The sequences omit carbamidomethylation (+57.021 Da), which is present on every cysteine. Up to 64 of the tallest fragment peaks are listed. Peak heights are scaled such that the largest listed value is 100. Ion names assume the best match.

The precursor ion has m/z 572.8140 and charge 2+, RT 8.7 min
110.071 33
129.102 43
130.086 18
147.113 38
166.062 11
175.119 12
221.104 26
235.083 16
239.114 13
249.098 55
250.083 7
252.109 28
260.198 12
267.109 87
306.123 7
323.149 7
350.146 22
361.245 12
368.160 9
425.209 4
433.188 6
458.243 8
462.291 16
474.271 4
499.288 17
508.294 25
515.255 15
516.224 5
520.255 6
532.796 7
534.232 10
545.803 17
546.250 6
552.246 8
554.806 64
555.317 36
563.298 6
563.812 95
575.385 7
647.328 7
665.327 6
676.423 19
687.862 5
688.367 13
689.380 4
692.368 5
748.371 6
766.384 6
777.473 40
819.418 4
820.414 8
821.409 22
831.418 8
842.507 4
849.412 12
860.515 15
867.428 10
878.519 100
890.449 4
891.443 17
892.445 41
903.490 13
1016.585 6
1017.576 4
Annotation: 147.11 = y1 +K | 260.20 = y2 +L | 361.25 = y3 +T | 462.29 = y4 +T | 676.42 = y6 +TI | 777.47 = y7 +T | 878.52 = y8 +T | 508.29 = y9^2 +H | 267.11 = b2 +EH | 368.16 = b3 +T | 129.10 = y1-H2O | 130.09 = y1-NH3 | 860.52 = y8-H2O | 499.29 = y9-H2O^2 | 249.10 = b2-H2O | 350.15 = b3-H2O | 552.25 = b5-H2O | 665.33 = b6-H2O | 867.43 = b8-H2O | 239.11 = a2 | 563.81 = precursor-H2O^2 | 110.07 = imm. H
Best match: EHTTTITTLK
Reliability: confident
Not ruled out: none close
Mods: none
Monoisotopic mass: 1143.6136 Da
Error: -0.1 ppm
Explained intensity: 58%
Backbone bonds with an ion: 8 of 9
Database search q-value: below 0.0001
Measured neutral mass: 1143.613 Da
Residues the ladder does not order: T5-I6

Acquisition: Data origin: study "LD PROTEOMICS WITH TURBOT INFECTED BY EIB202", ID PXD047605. Sample source (organism): Scophthalmus maximus. Recorded for this sample: material: liver lipid droplets; time: 48 hours post-injection; treatment: PBS injection (control). Protease used: trypsin. Acquisition: HCD on Q Exactive HF.